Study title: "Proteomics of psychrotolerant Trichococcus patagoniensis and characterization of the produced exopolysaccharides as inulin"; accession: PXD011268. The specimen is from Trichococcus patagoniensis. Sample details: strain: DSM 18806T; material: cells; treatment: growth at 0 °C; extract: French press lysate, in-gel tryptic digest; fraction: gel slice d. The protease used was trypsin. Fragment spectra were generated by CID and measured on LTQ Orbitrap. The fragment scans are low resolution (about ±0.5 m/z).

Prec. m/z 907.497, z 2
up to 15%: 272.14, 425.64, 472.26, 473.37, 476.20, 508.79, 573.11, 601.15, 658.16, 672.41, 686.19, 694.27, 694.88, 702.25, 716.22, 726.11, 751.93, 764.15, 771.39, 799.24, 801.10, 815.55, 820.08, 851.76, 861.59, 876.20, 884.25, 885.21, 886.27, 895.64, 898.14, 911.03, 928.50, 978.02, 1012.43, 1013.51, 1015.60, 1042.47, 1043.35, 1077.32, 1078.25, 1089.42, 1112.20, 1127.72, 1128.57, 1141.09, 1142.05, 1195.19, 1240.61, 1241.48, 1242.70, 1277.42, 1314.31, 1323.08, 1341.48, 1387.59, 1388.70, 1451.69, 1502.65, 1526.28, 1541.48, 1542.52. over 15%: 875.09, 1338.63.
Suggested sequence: M(+15.99)SQLPLIEAITQGQLR (99%)
Modifications: oxidation on M1
Formula: C78H136N22O25S
Explained intensity: 24%
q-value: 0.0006
Source protein: Large ribosomal subunit protein bL19 (rplS, A0A2T5IAE0)
Taxon: Trichococcus patagoniensis
Neutral mass: 1812.979 Da
Residues whose order the peaks leave open: M1-L4, G13-R16
Explained peaks: 1338.63 is y12, 1112.20 is b10, 771.39 is a7, 702.25 is y6, 476.20 is b4, 686.19 is b6, 1341.48 is b12, 799.24 is b7, 886.27 is y8, 1241.48 is y11, 601.15 is y5, 815.55 is y7